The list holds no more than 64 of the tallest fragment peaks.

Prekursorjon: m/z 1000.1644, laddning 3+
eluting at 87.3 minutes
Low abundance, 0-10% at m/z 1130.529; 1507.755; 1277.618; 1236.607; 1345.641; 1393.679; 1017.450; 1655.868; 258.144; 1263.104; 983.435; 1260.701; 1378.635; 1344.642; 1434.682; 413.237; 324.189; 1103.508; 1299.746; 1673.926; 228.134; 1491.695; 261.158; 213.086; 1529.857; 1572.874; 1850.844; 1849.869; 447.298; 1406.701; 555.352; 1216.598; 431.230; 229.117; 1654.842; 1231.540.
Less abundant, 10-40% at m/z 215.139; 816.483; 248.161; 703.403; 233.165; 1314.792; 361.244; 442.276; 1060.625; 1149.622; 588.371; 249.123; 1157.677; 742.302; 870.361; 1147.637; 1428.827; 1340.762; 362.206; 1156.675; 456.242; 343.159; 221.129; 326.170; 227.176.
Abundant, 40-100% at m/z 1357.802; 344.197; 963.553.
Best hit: ITFLSSDSDHLQFTEQWFIDNIITK, 99%
Chemical formula: C138H204N32O43; Monoisotopic mass: 2997.4760 Da; Precursor error: -1.5 ppm; Intensity explained: 43%; Backbone bonds with an ion: 14 of 24; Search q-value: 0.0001; From protein: Palmitoyl-protein thioesterase 1 (DPMN_073926, A0A9D3YGQ0); Position in protein: 46-70; Species: Dreissena polymorpha; Measured neutral mass: 2997.471 Da
Annotation:
248.161 y2
361.244 y3
588.371 y5
703.403 y6
816.483 y7
963.553 y8
1149.622 y9
1507.755 y12
1654.842 y13
215.139 b2
362.206 b3
1103.508 b10
1216.598 b11
1344.642 b12
1491.695 b13
1849.869 b16
1263.104 b21^2
1434.682 y24-17^2
344.197 b3-18
343.159 int. IDN
456.242 int. IDNI
1345.641 b12 13C

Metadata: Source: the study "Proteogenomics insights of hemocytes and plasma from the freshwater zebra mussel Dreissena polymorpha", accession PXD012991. This one is from Dreissena polymorpha. Proteolytic enzyme: trypsin. The data come from Q Exactive.